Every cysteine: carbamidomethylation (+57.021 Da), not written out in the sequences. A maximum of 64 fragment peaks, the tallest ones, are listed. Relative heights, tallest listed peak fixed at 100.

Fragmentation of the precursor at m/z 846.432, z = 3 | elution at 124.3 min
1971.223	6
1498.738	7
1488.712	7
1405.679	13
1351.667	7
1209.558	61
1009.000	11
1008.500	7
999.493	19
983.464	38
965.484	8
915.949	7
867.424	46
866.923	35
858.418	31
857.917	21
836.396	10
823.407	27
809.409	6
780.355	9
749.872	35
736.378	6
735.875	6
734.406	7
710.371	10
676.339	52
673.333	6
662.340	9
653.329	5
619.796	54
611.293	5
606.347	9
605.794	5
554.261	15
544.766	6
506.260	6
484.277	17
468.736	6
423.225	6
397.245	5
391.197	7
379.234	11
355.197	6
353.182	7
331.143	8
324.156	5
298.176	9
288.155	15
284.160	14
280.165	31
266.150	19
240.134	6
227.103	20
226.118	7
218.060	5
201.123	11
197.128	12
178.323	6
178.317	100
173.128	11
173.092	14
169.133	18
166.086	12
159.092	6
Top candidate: RQLAHQSN[+0.9840]STNIFFSPVSIATAF [75%]; RQLAHQSNSTN[+0.9840]IFFSPVSIATAF [10%]
Ion assignments for the first candidate: 619.796 [b11(2+)], 676.339 [b12(2+)], 867.424 [b15(2+) iso1], 866.923 [b15(2+)], 749.872 [b13(2+)], 858.418 [b15-18(2+) iso1], 823.407 [b14(2+)], 857.917 [b15-18(2+)], 266.150 [internal SPV-18], 999.493 [b18-18(2+)], 554.261 [b10-17(2+)], 284.160 [internal SPV], 166.086 [y1], 1009.000 [b18(2+) iso1], 606.347 [b5], 1498.738 [b13], 1351.667 [b12], 734.406 [b6], 1008.500 [b18(2+)], 391.197 [y4-18], 468.736 [b8(2+)], 397.245 [internal PVSI]

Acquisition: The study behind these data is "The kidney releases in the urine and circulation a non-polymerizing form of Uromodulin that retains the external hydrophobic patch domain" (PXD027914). Taxonomy: Homo sapiens. Recorded for this sample: method: Orbitrap Fusion Lumos, chymotrypsin digest, EThcD. Digestion was done with chymotrypsin. Dissociation method: HCD.